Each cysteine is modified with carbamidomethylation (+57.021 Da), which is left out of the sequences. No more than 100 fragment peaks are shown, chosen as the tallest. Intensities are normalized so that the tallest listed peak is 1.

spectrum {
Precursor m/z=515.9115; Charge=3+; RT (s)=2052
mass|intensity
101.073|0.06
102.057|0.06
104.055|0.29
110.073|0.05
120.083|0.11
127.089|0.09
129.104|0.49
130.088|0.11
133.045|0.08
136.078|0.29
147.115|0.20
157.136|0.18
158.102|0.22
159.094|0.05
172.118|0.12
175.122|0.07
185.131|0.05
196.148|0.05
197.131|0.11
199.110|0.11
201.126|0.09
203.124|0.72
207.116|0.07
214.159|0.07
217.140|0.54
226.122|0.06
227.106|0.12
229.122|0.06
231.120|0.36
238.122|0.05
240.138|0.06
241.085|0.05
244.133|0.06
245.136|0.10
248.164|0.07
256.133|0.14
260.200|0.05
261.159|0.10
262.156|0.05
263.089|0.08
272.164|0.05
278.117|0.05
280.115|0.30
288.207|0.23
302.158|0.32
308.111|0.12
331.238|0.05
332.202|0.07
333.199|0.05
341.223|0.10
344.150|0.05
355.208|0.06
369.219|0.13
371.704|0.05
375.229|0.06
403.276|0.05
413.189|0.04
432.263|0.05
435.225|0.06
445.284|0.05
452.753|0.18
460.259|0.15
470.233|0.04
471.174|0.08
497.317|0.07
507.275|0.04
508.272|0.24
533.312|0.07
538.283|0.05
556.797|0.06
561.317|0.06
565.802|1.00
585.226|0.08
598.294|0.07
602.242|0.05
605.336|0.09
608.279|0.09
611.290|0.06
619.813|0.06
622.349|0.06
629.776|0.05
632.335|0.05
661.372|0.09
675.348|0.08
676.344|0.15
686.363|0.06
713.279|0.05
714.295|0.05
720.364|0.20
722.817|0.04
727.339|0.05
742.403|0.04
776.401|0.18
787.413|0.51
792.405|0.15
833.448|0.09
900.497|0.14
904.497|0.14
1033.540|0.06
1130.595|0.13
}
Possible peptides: {"CFYNQLDSDKQK": "90%"}
Modifications: only the fixed ones; Chemical formula: C66H100N18O23S; Precursor mass error: +12.7 ppm; Backbone bonds with an ion: 8 of 11; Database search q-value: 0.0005; Protein match: Glycosyltransferase (CKN69_00195, A0A7Z8G679); Residues: 251-262; Protein's organism: Carnobacterium divergens; Order taken from the database: C1-F2, S8-D9, K10-Q11
Interpreted peaks: Imm-Q = 101.073 | Imm-F = 120.083 | y1-H2O = 129.104 | y1-NH3 = 130.088 | a1 = 133.045 | Imm-Y = 136.078 | y1 = 147.115 | a2 = 280.115 | b2 = 308.111 | y3 = 403.276 | b3 = 471.174 | y9²⁺ = 538.283 | b4 = 585.226 | y5 = 605.336 | y10²⁺ = 619.813 | b5 = 713.279 | y6 = 720.364 | y7 = 833.448

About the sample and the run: The sample: material: bacterial cells; medium: meat simulation medium; time: exponential growth phase. Enzyme used for proteolysis: trypsin. How were the spectra acquired? On Q Exactive HF-X, using HCD.